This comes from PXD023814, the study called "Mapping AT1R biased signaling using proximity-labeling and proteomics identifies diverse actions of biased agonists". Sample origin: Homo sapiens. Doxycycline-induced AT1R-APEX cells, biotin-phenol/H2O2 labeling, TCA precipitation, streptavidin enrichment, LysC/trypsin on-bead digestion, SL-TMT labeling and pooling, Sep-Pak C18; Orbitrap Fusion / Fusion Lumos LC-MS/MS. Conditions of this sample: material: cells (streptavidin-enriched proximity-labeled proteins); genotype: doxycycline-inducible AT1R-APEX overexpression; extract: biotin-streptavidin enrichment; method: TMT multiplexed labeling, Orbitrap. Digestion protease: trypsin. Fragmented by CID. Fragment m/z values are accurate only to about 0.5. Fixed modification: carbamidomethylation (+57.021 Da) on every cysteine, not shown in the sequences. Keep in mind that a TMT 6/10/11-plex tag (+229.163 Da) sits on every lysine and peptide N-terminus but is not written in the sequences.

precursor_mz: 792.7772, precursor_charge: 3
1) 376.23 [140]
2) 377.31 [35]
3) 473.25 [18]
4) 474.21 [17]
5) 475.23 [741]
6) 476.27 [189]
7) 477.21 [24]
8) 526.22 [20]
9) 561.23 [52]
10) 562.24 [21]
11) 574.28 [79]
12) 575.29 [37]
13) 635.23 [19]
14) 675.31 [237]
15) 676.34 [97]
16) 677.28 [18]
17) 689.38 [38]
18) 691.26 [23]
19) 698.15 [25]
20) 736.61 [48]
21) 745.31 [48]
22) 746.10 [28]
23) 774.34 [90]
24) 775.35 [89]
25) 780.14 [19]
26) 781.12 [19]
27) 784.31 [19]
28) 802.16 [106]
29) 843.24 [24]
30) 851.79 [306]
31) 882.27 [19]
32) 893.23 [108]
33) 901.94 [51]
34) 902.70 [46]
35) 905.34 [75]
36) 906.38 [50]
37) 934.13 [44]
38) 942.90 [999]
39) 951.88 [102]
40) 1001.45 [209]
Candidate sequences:
  FAIQTDPNSNDGLVTVVK 99%
Theoretical neutral mass: 2375.3102 Da
Precursor error: -0.2 ppm
Share of listed intensity explained: 85%
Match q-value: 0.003
Protein: Cadherin-2 (CDH2, P19022)
Protein positions: 431-448
Species: Homo sapiens
Neutral mass: 2375.310 Da
Annotation: {"y1": 376.23, "y2": 475.23, "y3": 574.28, "y4": 675.31, "y5": 774.34, "b3": 561.23, "b4": 689.38, "b6": 905.34, "b12++": 745.31, "b13++": 802.16, "b14++": 851.79, "b15++": 901.94, "b16++": 951.88, "b17++": 1001.45, "b16-H2O++": 942.90, "y1 isotope": 377.31, "y2 isotope": 476.27, "b3 isotope": 562.24, "y3 isotope": 575.29, "y4 isotope": 676.34, "b6 isotope": 906.38}